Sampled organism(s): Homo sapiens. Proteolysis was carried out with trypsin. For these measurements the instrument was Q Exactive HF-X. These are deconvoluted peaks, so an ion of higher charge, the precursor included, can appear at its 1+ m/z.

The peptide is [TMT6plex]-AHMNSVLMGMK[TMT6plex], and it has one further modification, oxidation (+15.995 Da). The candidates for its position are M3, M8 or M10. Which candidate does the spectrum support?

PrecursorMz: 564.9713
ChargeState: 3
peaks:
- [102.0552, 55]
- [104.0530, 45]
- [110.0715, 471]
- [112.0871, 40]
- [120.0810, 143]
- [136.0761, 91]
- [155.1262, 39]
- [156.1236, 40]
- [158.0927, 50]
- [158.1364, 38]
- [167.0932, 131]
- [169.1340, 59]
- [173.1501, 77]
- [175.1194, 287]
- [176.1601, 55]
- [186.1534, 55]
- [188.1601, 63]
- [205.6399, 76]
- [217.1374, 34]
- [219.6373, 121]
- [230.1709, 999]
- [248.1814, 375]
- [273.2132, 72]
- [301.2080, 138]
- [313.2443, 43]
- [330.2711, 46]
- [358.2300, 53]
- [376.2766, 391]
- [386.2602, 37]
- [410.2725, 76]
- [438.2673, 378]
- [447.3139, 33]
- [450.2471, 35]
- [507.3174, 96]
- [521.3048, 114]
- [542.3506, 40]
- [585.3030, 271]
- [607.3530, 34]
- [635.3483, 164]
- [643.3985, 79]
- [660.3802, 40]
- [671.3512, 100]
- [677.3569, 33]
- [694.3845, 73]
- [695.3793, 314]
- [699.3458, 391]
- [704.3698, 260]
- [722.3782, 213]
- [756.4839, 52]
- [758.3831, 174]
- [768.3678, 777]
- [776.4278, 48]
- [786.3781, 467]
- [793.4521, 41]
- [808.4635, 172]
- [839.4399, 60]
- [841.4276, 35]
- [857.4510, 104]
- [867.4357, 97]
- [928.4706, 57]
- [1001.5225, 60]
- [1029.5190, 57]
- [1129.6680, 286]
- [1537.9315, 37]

ion(s): y4+ at 695.3793, b4+ at 699.3458 and b5+ at 786.3781 | fits: M3 | does not fit: M8. The observation of y4+ at 695.3793, b4+ at 699.3458 and b5+ at 786.3781 is consistent with M3 and inconsistent with M10. Position of the modification: M3. Written out: [TMT6plex]-AHM[Oxidation]NSVLMGMK[TMT6plex].

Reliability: very strong, 99%
Marked peaks:
376.2766,y1+
507.3174,y2+
695.3793,y4+
808.4635,y5+
301.2080,b1+
438.2673,b2+
219.6373,b2++
585.3030,b3+
699.3458,b4+
786.3781,b5+
521.3048,b3-CH4SO+
635.3483,b4-CH4SO+
722.3782,b5-CH4SO+
768.3678,b5-H2O+
867.4357,b6-H2O+
273.2132,a1+
410.2725,a2+
671.3512,a4+
758.3831,a5+
104.0530,immonium M
110.0715,immonium H
230.1709,whole tag